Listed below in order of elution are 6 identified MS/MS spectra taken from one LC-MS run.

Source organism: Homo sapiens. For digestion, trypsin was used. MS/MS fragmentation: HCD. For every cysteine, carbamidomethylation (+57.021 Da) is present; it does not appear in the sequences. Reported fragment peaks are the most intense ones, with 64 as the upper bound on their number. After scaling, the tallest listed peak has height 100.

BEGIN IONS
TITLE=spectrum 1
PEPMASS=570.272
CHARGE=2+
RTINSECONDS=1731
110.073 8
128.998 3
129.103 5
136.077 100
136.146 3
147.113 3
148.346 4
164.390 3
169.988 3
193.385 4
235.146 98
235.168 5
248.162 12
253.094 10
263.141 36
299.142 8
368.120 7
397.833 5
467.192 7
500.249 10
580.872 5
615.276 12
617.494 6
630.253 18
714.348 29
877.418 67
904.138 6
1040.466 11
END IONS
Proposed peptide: VYYVDHN[+0.9840]TK (secure)
What each peak is: imm. Y at 136.077, a2 at 235.146, y7 at 877.418, b2 at 263.141, y6 at 714.348, y5 at 615.276, y2 at 248.162, y8 at 1040.466, int(DH) at 253.094, y4 at 500.249, imm. H at 110.073, int(DHN[+0.9840]) at 368.120, int(VDHN[+0.9840]) at 467.192, y1-H2O at 129.103, y1 at 147.113

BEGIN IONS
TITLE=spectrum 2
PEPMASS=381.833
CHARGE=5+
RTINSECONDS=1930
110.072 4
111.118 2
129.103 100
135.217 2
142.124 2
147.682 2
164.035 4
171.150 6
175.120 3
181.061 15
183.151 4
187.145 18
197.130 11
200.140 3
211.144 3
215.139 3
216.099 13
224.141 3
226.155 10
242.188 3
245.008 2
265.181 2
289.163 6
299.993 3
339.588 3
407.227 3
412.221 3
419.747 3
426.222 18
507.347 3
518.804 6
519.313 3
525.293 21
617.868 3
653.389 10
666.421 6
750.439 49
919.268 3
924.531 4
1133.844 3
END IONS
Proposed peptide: SQLTLKVVSAKPKVHNR (secure)
What each peak is: y6 at 750.439, y4 at 525.293, y3 at 426.222, b2 at 216.099, y5 at 653.389, y2 at 289.163, y9 2+ at 518.804, imm. H at 110.072, y11 2+ at 617.868, b4-H2O at 412.221, y1 at 175.120

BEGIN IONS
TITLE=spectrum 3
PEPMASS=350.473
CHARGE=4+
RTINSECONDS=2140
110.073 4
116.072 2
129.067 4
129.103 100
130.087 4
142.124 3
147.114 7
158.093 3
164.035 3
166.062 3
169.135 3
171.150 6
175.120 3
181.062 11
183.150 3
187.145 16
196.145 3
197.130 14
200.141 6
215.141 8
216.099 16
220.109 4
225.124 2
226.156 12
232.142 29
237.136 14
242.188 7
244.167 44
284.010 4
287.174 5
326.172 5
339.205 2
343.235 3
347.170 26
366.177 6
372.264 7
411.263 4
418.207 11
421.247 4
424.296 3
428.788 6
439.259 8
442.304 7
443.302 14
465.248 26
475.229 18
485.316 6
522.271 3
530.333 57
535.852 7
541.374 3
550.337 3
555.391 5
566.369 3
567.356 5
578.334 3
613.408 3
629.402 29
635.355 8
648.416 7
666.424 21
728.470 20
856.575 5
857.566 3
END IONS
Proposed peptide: SQLTLKVVSAKPK (secure)
What each peak is: y1-H2O at 129.103, y5 at 530.333, y2 at 244.167, y6 at 629.402, y7 at 728.470, b2 at 216.099, y4 at 443.302, y2-H2O at 226.156, y3 at 372.264, y1 at 147.114, int(TLKV) at 442.304, y10 2+ at 535.852, y8 2+ at 428.788, int(SAK) at 287.174, y1-NH3 at 130.087, int(TLK) at 343.235

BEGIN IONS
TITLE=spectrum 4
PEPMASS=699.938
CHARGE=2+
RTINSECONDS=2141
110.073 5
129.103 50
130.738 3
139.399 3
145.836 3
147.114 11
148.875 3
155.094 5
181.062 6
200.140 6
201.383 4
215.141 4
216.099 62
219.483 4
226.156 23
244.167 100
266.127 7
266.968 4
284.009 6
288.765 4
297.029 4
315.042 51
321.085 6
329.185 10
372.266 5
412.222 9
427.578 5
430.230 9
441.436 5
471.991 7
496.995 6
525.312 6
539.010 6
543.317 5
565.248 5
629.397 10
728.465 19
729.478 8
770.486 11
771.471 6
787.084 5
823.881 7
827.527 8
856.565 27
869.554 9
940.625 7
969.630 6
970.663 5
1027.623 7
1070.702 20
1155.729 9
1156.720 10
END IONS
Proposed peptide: SQLTLKVVSAKPK (secure)
What each peak is: y2 at 244.167, b2 at 216.099, y1-H2O at 129.103, y8 at 856.565, y2-H2O at 226.156, y10 at 1070.702, y7 at 728.465, y1 at 147.114, b7 at 770.486, y6 at 629.397, b3 at 329.185, b11 at 1155.729, b4-H2O at 412.222, b4 at 430.230, b8 at 869.554, b10 at 1027.623, int(AK) at 200.140, b5-H2O at 525.312, b5 at 543.317, y3 at 372.266, int(LT) at 215.141

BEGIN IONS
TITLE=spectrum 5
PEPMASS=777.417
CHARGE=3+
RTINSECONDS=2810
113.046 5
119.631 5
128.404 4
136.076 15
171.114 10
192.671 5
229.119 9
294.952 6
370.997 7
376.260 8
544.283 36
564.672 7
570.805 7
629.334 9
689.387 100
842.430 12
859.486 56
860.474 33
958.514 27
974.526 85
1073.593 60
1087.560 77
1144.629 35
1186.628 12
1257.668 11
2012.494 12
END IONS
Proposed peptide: QPRINSYVEVAVDGLPSETKK (probable)
What each peak is: y6 at 689.387, y9 at 974.526, b9 at 1087.560, y10 at 1073.593, y8 at 859.486, b9 2+ at 544.283, y11 at 1144.629, b8 at 958.514, imm. Y at 136.076, b10 at 1186.628, b11 at 1257.668, int(VA) at 171.114, b11 2+ at 629.334, int(VE) at 229.119, y3 at 376.260

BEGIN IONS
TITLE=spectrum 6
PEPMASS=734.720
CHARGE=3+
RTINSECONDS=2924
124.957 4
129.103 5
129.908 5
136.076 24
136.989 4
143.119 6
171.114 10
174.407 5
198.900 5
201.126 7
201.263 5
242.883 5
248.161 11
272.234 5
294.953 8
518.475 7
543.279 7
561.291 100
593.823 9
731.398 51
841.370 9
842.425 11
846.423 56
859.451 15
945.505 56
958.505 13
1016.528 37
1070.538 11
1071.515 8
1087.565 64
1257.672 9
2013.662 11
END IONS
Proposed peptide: QPRINSYVEVAVDGLPSETK (probable)
What each peak is: y5 at 561.291, b9 at 1087.565, y9 at 945.505, y8 at 846.423, y7 at 731.398, y10 at 1016.528, imm. Y at 136.076, b7 at 859.451, b8 at 958.505, y2 at 248.161, b7-NH3 at 842.425, b9-NH3 at 1070.538, int(VA) at 171.114, b11 at 1257.672, b10 2+ at 593.823, y5-H2O at 543.279, int(VA-CO) at 143.119, y1-H2O at 129.103